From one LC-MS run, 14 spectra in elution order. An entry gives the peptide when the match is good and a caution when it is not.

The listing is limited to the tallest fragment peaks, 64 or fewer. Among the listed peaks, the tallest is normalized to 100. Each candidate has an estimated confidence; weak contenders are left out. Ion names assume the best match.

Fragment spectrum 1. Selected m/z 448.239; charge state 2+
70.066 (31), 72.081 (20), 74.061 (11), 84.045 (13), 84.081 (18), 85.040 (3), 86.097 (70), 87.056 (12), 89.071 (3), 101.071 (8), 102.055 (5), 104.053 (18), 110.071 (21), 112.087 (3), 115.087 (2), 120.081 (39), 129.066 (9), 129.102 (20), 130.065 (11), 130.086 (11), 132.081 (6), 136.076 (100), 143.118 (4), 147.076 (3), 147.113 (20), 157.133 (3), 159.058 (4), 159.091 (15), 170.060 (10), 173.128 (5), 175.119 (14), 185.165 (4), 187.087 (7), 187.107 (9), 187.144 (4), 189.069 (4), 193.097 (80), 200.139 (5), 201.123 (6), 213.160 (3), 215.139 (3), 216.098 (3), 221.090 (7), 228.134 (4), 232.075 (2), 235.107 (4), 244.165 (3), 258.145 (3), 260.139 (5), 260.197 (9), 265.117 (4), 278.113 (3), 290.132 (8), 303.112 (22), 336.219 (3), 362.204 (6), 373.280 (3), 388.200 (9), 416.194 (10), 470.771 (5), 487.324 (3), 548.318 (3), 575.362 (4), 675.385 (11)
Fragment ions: 84.081 is imm K-NH3 | 86.097 is imm L/I | 87.056 is imm N | 104.053 is imm M | 129.102 is y1-H2O | 130.086 is y1-NH3 | 136.076 is imm Y | 147.113 is y1 | 189.069 is GM internal | 193.097 is a2 | 200.139 is NI-CO internal | 221.090 is b2 | 228.134 is NI internal | 244.165 is y4^2 | 260.197 is y2 | 278.113 is b3 | 303.112 is GMN internal | 373.280 is y3 | 416.194 is GMNI internal | 487.324 is y4 | 675.385 is y6
Proposed sequence: GYGMNILK
Confidence in the match: 80%
Other candidates: none of these (20%)

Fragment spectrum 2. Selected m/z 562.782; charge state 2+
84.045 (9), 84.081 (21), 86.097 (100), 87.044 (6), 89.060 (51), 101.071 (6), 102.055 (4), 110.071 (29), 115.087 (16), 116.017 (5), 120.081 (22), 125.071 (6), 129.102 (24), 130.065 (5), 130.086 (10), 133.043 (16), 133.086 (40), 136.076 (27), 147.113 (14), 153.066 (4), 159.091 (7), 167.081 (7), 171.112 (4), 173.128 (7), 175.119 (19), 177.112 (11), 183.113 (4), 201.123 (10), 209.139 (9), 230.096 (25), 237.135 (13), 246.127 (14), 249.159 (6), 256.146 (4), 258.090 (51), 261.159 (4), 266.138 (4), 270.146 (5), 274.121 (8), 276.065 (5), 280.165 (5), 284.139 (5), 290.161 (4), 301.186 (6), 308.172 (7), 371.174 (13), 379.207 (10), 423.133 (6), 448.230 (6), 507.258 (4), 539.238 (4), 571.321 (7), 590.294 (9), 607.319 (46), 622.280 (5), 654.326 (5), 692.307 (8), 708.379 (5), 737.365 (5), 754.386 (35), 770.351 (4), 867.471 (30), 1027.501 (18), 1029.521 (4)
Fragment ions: 86.097 is imm L/I | 120.081 is imm F | 133.043 is imm C(cam) | 136.076 is imm Y | 175.119 is y1 | 230.096 is a2 | 246.127 is C(cam)I-CO internal | 258.090 is b2 | 261.159 is IF internal | 270.146 is PAT internal | 274.121 is C(cam)I internal | 371.174 is b3 | 590.294 is y5-NH3 | 607.319 is y5 | 737.365 is y6-NH3 | 754.386 is y6 | 867.471 is y7 | 1027.501 is y8
Proposed sequence: PC(cam)IFPATYR
Confidence in the match: 99%
Elemental formula: C52H77N13O13S
Bonds covered: 5 of 8

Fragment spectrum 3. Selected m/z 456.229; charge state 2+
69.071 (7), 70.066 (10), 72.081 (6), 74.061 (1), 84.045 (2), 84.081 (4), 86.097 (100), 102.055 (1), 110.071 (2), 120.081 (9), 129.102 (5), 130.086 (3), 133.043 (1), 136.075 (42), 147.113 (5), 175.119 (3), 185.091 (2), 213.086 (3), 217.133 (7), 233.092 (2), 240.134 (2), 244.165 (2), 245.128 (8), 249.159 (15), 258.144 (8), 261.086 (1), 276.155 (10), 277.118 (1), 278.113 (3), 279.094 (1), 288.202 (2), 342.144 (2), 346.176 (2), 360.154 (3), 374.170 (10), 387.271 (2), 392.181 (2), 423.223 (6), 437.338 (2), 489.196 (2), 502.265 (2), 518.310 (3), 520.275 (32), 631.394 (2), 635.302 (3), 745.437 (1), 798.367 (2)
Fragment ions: 70.066 is imm P | 84.045 is imm E-H2O | 84.081 is imm K-NH3 | 86.097 is imm L/I | 102.055 is imm E | 120.081 is imm F | 129.102 is y1-H2O | 130.086 is y1-NH3 | 136.075 is imm Y | 147.113 is y1 | 185.091 is DP-CO internal | 213.086 is DP internal | 217.133 is PF-CO internal | 245.128 is PF internal | 249.159 is a2 | 258.144 is y2-H2O | 276.155 is y2 | 277.118 is FE internal | 360.154 is DPF internal | 374.170 is b3-H2O | 392.181 is b3 | 423.223 is y3 | 489.196 is DPFE internal | 502.265 is y4-H2O | 520.275 is y4 | 635.302 is y5 | 798.367 is y6
Proposed sequence: IYDPFEK
Confidence in the match: 99%
Elemental formula: C44H62N8O13
Bonds covered: 6 of 6

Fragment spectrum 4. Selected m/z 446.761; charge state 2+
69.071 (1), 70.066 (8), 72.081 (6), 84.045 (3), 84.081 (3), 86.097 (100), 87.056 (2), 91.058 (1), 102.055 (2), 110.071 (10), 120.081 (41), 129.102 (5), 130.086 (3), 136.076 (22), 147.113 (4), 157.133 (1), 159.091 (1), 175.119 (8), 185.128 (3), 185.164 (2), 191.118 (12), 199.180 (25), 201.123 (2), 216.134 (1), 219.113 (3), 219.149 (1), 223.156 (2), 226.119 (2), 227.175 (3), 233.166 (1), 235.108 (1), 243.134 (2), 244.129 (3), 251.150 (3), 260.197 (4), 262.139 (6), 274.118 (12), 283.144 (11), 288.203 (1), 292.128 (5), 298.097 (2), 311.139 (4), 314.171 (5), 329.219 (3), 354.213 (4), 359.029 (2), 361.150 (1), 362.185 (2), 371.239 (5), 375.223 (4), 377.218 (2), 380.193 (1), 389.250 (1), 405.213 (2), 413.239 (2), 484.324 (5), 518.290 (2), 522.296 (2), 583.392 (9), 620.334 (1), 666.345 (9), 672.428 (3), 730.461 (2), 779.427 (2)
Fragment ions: 84.081 is imm K-NH3 | 86.097 is imm L/I | 120.081 is imm F | 129.102 is y1-H2O | 130.086 is y1-NH3 | 147.113 is y1 | 199.180 is a2 | 227.175 is b2 | 235.108 is SF internal | 244.129 is y2-H2O | 262.139 is y2 | 274.118 is GSF-H2O internal | 292.128 is GSF internal | 375.223 is y3 | 405.213 is LGSF internal | 522.296 is y4 | 666.345 is y6 | 779.427 is y7
Proposed sequence: LLGSFLS(fo)K
Confidence in the match: 75%
Other candidates: none of these (25%)

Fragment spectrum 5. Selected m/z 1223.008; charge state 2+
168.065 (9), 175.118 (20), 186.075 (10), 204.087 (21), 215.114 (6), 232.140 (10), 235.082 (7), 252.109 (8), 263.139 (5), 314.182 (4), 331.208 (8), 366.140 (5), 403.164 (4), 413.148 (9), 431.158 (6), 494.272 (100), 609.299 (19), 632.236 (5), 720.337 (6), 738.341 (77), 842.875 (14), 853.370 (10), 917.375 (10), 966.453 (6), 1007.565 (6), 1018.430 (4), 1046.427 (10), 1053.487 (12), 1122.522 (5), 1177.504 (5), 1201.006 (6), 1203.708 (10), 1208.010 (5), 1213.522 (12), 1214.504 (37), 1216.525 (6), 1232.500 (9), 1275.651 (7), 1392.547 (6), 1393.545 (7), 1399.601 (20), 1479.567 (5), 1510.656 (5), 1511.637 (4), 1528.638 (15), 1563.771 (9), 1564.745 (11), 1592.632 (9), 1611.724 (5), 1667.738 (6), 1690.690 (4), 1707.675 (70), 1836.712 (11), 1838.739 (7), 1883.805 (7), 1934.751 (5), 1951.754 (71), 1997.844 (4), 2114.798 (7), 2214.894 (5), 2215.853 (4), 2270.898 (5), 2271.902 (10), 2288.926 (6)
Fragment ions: 175.118 is y1 | 215.114 is y2-NH3 | 232.140 is y2 | 263.139 is YV internal | 314.182 is y3-NH3 | 331.208 is y3 | 403.164 is a4 | 413.148 is b4-H2O | 431.158 is b4 | 494.272 is y4 | 609.299 is y5 | 632.236 is b6 | 720.337 is y6-H2O | 738.341 is y6 | 842.875 is y13^2 | 853.370 is y7 | 917.375 is b8 | 966.453 is y8 | 1018.430 is a9 | 1046.427 is b9 | 1053.487 is y9 | 1213.522 is y10 | 1214.504 is precursor-NH3^2 | 1232.500 is b10 | 1392.547 is b11 | 1393.545 is b11+i | 1399.601 is y11 | 1479.567 is b12 | 1528.638 is y12 | 1592.632 is b13 | 1707.675 is b14 | 1836.712 is b15 | 1883.805 is y15-NH3 | 1951.754 is b16 | 1997.844 is y16-NH3 | 2114.798 is b17 | 2270.898 is b19 | 2271.902 is b19+i
Proposed sequence: C(pyrocam)TSVNSEREWC(cam)SLDEDYVGR
Confidence in the match: 70%
Other candidates: none of these (30%)

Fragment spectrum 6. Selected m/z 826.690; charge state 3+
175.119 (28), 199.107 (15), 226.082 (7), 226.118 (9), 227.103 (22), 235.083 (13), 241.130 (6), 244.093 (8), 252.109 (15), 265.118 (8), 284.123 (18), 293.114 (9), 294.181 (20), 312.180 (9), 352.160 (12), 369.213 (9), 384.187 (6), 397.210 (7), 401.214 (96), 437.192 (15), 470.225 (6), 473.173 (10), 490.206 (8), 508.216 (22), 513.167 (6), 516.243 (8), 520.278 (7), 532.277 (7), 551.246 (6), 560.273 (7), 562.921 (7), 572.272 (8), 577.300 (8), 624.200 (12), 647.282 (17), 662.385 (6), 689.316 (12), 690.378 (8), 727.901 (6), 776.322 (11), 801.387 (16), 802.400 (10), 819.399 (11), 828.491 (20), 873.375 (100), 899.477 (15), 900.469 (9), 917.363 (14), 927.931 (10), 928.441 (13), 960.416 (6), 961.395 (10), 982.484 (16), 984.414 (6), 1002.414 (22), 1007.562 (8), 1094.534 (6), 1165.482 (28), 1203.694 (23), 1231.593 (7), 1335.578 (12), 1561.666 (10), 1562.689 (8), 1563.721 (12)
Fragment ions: 175.119 is y1 | 199.107 is PE-CO internal | 226.118 is PQ internal | 227.103 is PE internal | 244.093 is b3-H3PO4 | 265.118 is YE-CO internal | 284.123 is PEG internal | 293.114 is YE internal | 294.181 is PPV internal | 384.187 is y3-NH3 | 397.210 is PEGL internal | 401.214 is y3 | 437.192 is y7^2 | 516.243 is y4 | 520.278 is PPVPE internal | 560.273 is PEGLY internal | 577.300 is PPVPEG internal | 624.200 is b6 | 647.282 is y5 | 689.316 is PEGLYE internal | 776.322 is y6 | 819.399 is b9-H3PO4 | 873.375 is y7 | 917.363 is b9 | 927.931 is y16^2 | 984.414 is y8-H2O | 1002.414 is y8 | 1165.482 is y9 | 1335.578 is y11 | 1561.666 is y13
Proposed sequence: SSS(ph)GPQPPVPEGLYEPEMDPER
Confidence in the match: 35%
Other candidates: SS(ph)SGPQPPVPEGLYEPEMDPER (30%); S(ph)SSGPQPPVPEGLYEPEMDPER (30%)
These differ only in where the modification sits.

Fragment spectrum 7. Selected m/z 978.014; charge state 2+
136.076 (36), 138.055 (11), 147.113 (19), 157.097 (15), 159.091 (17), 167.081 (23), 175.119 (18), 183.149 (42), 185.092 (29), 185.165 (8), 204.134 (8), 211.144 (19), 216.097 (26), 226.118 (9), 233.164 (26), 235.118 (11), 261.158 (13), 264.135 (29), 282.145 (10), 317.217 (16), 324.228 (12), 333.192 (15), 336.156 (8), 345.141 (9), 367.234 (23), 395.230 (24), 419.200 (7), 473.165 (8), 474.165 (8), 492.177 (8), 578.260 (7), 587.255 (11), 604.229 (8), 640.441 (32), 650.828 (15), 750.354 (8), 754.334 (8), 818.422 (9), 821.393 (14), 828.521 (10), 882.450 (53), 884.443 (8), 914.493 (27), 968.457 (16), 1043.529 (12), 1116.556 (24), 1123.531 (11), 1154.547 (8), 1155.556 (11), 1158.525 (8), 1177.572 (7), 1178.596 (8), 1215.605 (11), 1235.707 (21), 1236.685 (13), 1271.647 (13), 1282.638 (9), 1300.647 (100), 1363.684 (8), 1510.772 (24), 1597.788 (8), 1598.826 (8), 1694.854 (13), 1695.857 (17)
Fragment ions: 136.076 is imm Y | 147.113 is y1 | 159.091 is imm W | 233.164 is a2 | 261.158 is b2 | 264.135 is PSP-H2O internal | 282.145 is PSP internal | 333.192 is y2 | 395.230 is IPSP internal | 419.200 is PSPH internal | 650.828 is y11^2 | 882.450 is y7 | 1116.556 is y9 | 1282.638 is y11-H2O | 1300.647 is y11 | 1510.772 is y13 | 1597.788 is y14 | 1694.854 is y15 | 1695.857 is y15+i
Proposed sequence: FIPSPIPSPHPAYAFWK
Confidence in the match: 99%
Elemental formula: C99H135N21O21
Bonds covered: 8 of 16

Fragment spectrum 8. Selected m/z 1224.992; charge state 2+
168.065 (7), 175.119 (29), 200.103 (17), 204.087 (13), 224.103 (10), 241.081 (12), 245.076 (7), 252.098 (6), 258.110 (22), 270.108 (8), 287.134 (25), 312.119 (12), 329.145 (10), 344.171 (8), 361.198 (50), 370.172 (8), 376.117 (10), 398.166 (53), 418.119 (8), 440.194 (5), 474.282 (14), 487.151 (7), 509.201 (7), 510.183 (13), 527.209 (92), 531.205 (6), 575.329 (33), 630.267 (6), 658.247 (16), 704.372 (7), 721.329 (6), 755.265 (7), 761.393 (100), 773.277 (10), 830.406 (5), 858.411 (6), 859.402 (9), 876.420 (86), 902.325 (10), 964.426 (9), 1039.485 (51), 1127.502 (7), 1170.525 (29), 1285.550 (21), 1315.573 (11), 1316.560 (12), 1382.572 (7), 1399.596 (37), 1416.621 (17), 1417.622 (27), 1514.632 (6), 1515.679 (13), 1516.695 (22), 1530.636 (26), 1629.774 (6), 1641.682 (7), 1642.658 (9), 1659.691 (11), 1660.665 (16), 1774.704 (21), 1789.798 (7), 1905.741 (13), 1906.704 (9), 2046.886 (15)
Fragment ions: 175.119 is y1 | 200.103 is AQ internal | 245.076 is DE internal | 258.110 is QE internal | 270.108 is b3-NH3 | 287.134 is b3 | 329.145 is AQE internal | 344.171 is y2-NH3 | 361.198 is y2 | 376.117 is EMD internal | 398.166 is b4-NH3 | 474.282 is y3 | 527.209 is b5-NH3 | 575.329 is y4 | 658.247 is b6-NH3 | 704.372 is y5 | 761.393 is y6 | 773.277 is b7-NH3 | 858.411 is y7-H2O | 859.402 is y7-NH3 | 876.420 is y7 | 902.325 is b8-NH3 | 1039.485 is y8 | 1170.525 is y9 | 1285.550 is y10 | 1382.572 is y11-NH3 | 1399.596 is y11 | 1530.636 is y12 | 1642.658 is y13-NH3 | 1659.691 is y13 | 1774.704 is y14 | 1905.741 is y15
Proposed sequence: QSAQEMDEMNDMYDGETIWR
Confidence in the match: 99%
Elemental formula: C100H149N27O39S3
Bonds covered: 16 of 19

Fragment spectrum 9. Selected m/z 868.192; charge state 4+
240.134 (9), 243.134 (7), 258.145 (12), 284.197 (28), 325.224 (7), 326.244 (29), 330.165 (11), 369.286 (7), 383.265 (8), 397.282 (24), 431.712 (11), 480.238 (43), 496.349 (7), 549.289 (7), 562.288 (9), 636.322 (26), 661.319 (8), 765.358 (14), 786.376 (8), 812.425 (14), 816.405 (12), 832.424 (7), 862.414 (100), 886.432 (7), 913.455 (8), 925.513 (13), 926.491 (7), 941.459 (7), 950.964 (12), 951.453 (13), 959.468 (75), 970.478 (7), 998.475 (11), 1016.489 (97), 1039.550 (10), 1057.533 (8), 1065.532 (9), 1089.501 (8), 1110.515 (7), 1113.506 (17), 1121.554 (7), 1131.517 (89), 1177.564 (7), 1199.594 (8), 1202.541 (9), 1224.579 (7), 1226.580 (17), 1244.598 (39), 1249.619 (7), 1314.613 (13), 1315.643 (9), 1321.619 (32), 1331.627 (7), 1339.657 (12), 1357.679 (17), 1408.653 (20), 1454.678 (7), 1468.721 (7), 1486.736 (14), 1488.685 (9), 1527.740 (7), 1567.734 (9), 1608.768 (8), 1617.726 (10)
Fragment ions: 240.134 is KE-H2O internal | 243.134 is LE internal | 258.145 is KE internal | 284.197 is VLA internal | 326.244 is b3 | 330.165 is ESL internal | 369.286 is a4 | 383.265 is VLAV internal | 397.282 is b4 | 431.712 is y8^2 | 480.238 is y9^2 | 496.349 is b5 | 549.289 is y5 | 636.322 is y6 | 765.358 is y7 | 862.414 is y8 | 941.459 is y9-H2O | 959.468 is y9 | 998.475 is y10-H2O | 1016.489 is y10 | 1113.506 is y11-H2O | 1131.517 is y11 | 1226.580 is y12-H2O | 1244.598 is y12 | 1357.679 is y13 | 1468.721 is y14-H2O | 1486.736 is y14
Proposed sequence: IVLAVYDLHLNC(cam)DKESLEIIDGPPESS(fo)SSLK
Confidence in the match: 10%
Other candidates: IVLAVYDLHLNC(cam)DKESLEIIDGPPESSS(fo)SLK (10%); IVLAVYDLHLNC(cam)DKESLEIIDGPPESSSS(fo)LK (10%); none of these (70%)
These differ only in where the modification sits.

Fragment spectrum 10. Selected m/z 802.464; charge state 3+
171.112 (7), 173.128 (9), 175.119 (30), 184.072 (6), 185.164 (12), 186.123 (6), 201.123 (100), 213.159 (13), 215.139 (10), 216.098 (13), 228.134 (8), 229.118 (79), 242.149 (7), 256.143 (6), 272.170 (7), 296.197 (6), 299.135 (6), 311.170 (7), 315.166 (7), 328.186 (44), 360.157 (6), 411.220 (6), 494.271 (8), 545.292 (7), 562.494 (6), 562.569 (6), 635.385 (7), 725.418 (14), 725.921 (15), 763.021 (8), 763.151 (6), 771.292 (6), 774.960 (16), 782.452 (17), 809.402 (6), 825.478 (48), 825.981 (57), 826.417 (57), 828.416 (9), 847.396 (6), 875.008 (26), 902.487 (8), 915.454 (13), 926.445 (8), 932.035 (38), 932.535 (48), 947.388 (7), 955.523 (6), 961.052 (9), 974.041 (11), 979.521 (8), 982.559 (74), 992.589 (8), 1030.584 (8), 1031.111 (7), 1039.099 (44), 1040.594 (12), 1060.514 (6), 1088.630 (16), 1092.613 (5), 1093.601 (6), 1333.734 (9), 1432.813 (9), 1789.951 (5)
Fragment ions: 175.119 is y1 | 201.123 is a2 | 229.118 is b2 | 328.186 is b3 | 979.521 is b9 | 1030.584 is y20-NH3^2 | 1039.099 is y20^2 | 1088.630 is y21^2 | 1092.613 is b10
Proposed sequence: VEVVSHRATLLAPGTSRGTLALR as its M+1 isotope
Confidence in the match: 60%
Other candidates: none of these (40%)

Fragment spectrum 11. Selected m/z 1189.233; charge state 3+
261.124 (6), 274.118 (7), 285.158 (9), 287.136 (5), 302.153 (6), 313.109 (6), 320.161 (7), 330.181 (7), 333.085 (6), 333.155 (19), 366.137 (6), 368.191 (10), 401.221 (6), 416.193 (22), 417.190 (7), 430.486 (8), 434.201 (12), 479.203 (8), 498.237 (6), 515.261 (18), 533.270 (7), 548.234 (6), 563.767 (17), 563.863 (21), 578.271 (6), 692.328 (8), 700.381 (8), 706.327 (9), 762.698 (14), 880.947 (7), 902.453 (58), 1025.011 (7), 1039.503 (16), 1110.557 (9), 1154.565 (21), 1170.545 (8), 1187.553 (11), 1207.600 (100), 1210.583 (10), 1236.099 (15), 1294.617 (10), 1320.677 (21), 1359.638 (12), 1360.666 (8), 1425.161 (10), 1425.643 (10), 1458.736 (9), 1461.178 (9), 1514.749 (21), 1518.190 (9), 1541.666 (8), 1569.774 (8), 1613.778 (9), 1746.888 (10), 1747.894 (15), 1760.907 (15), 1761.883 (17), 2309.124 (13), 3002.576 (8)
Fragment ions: 261.124 is YP internal | 320.161 is AFT internal | 333.155 is b3 | 416.193 is b4-H2O | 434.201 is b4 | 479.203 is y4 | 515.261 is b5-H2O | 533.270 is b5 | 548.234 is PYATD internal | 578.271 is y5 | 706.327 is y6 | 880.947 is y16^2 | 902.453 is y8 | 1039.503 is y9 | 1110.557 is y10 | 1154.565 is y21^2 | 1170.545 is b21-H2O^2 | 1207.600 is y11 | 1236.099 is y22^2 | 1320.677 is y12 | 1514.749 is y14 | 1760.907 is y16
Proposed sequence: NAFTVLAMMDYPYATDFVGHLPAHPVQVGC(cam)SR as its M+1 isotope
Confidence in the match: 90%
Elemental formula: C160H238N42O45S3
Bonds covered: 15 of 31

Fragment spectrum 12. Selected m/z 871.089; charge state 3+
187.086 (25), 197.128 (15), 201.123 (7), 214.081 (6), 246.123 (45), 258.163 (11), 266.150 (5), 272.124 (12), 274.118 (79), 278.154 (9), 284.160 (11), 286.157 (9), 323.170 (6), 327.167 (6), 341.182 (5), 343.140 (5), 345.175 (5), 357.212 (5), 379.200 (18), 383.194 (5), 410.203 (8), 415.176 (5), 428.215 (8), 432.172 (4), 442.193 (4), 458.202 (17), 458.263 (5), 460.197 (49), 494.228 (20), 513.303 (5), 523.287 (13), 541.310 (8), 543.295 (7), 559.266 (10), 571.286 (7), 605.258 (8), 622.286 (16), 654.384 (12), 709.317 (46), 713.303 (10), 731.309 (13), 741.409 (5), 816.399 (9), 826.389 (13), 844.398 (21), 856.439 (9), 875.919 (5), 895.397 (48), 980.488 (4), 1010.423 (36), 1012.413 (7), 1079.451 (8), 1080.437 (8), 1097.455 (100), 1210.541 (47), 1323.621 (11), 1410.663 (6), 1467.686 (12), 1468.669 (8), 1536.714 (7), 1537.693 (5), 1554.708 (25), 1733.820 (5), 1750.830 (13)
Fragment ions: 201.123 is SL internal | 246.123 is a2 | 272.124 is VGD internal | 274.118 is b2 | 278.154 is y2 | 286.157 is WV internal | 345.175 is SGSL internal | 379.200 is y3 | 432.172 is SQDT internal | 458.202 is WVGD internal | 460.197 is b3 | 494.228 is y4 | 559.266 is b4 | 605.258 is y5-NH3 | 622.286 is y5 | 709.317 is y6 | 713.303 is b6-H2O | 731.309 is b6 | 816.399 is a7 | 826.389 is b7-H2O | 844.398 is b7 | 895.397 is y7 | 1010.423 is y8 | 1079.451 is y9-H2O | 1080.437 is y9-NH3 | 1097.455 is y9 | 1210.541 is y10 | 1323.621 is y11 | 1410.663 is y12 | 1467.686 is y13 | 1537.693 is y14-NH3 | 1554.708 is y14
Proposed sequence: SWWVGDIP(ox)VSGSLLSDWSQDTMK as its M+1 isotope
Confidence in the match: 55%
Other candidates: none of these (45%)

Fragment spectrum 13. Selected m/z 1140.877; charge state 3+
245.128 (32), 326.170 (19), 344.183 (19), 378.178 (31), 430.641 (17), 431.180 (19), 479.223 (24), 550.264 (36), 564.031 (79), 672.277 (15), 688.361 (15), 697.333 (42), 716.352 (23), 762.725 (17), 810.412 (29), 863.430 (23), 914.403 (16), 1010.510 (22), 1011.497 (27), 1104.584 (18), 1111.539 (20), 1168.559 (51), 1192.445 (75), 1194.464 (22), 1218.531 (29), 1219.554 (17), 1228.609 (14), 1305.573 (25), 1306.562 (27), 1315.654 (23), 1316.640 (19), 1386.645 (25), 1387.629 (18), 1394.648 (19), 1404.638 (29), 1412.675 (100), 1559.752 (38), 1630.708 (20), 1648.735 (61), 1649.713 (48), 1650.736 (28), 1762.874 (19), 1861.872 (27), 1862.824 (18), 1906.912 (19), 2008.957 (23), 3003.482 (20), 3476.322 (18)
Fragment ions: 245.128 is FP internal | 326.170 is b3-H2O | 344.183 is b3 | 378.178 is y3 | 479.223 is y4 | 550.264 is y5 | 697.333 is y6 | 810.412 is y7 | 1010.510 is y9 | 1111.539 is y10 | 1168.559 is y11 | 1218.531 is b10 | 1305.573 is b11 | 1315.654 is y12 | 1386.645 is b12-H2O | 1404.638 is b12 | 1412.675 is y13 | 1559.752 is y14 | 1630.708 is b14-H2O | 1648.735 is b14
Proposed sequence: ETLITSC(cam)HFESVEDIVFPFGTAELFATC(cam)AK as its M+1 isotope
Confidence in the match: 99%
Elemental formula: C154H231N35O49S2
Bonds covered: 16 of 29

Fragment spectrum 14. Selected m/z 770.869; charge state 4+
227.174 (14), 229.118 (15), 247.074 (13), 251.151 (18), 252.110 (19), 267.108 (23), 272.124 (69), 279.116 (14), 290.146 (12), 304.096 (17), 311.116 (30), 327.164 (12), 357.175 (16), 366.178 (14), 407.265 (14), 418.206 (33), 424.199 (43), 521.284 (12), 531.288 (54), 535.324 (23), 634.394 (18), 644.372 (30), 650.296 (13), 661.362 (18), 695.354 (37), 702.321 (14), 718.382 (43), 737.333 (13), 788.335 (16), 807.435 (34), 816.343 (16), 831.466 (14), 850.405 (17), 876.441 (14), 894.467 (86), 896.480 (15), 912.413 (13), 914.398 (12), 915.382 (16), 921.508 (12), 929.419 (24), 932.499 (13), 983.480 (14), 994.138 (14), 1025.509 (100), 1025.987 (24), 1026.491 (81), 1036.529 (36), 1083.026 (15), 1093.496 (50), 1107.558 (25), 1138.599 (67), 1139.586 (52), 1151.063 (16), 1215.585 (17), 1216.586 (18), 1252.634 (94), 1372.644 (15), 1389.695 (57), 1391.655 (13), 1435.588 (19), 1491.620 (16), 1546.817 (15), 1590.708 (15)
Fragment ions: 227.174 is II internal | 229.118 is VE internal | 247.074 is DM internal | 251.151 is HL internal | 252.110 is HN internal | 267.108 is EH internal | 272.124 is b3 | 279.116 is MF internal | 290.146 is y2 | 304.096 is GDM internal | 357.175 is IQD internal | 366.178 is VEH internal | 418.206 is y3 | 531.288 is y4 | 644.372 is y5 | 695.354 is y11^2 | 807.435 is y6 | 894.467 is y7 | 1025.509 is y8 | 1025.987 is y18^2 | 1026.491 is y18^2+i | 1138.599 is y9 | 1151.063 is y20^2 | 1215.585 is y21^2 | 1252.634 is y10 | 1389.695 is y11 | 1590.708 is b15
Proposed sequence: VGDMFVEHLSTGMEGVHNLMSYIIQDR as its M+2 isotope
Confidence in the match: 99%
Elemental formula: C133H208N36O42S3
Bonds covered: 15 of 26

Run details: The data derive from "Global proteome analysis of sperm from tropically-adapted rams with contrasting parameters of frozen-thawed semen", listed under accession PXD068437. In terms of species, the sample is from Ovis aries. Experimental condition: strain: hair sheep. Proteins were digested with trypsin. MS instrument: Q Exactive Plus.